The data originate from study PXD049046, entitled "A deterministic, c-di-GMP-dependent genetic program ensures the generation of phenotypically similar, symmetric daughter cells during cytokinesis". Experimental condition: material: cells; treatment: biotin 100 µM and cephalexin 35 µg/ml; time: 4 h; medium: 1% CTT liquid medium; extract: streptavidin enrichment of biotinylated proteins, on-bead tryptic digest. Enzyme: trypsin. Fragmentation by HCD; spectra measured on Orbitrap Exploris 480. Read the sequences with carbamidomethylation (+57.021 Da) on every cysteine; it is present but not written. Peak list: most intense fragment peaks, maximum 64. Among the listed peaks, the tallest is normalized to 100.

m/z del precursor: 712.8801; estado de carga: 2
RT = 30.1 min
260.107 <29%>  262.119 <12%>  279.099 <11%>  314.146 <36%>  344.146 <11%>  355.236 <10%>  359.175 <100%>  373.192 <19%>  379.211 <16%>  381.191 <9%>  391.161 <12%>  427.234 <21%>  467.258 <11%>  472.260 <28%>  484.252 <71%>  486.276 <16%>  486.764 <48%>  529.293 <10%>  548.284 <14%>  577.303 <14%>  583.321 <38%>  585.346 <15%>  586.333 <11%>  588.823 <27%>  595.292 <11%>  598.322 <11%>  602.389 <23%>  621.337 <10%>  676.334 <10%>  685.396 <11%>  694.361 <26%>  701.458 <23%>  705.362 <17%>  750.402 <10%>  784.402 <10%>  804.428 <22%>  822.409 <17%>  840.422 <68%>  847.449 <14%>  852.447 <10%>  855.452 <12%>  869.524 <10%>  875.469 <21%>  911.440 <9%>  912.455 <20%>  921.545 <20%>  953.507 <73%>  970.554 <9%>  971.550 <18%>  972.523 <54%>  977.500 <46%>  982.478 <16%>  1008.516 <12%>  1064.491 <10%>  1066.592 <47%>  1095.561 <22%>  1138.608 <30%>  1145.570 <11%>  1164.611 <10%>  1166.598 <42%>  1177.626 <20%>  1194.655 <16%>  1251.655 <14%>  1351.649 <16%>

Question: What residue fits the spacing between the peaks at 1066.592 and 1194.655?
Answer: The match is glutamine (Q): gap 128.063, residue mass 128.059.

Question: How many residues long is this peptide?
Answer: The peptide is 13 residues long.

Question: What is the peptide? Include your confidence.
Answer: VMQLLEQVGLASH - 99%

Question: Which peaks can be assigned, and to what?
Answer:
  359.175 b3
  953.507 y9
  484.252 y5
  840.422 y8
  1066.592 y10
  583.321 y6
  314.146 y3
  260.107 MQ internal
  472.260 b4
  588.823 y11-H2O²⁺
  427.234 y4
  1177.626 y11-NH3
  373.192 MQL internal
  822.409 y8-H2O
  1194.655 y11
  486.276 MQLL internal
  585.346 b5
  355.236 QLL internal

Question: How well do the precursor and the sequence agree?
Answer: Expected m/z 712.8819; deviation -2.6 ppm.

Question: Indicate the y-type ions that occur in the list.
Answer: y3, y4, y5, y6, y8, y9, y10 and y11.

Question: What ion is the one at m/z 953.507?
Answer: That peak, m/z 953.507, is y9: the last 9 residues (LEQVGLASH), charge 1+.

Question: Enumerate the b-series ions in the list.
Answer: b3, b4 and b5.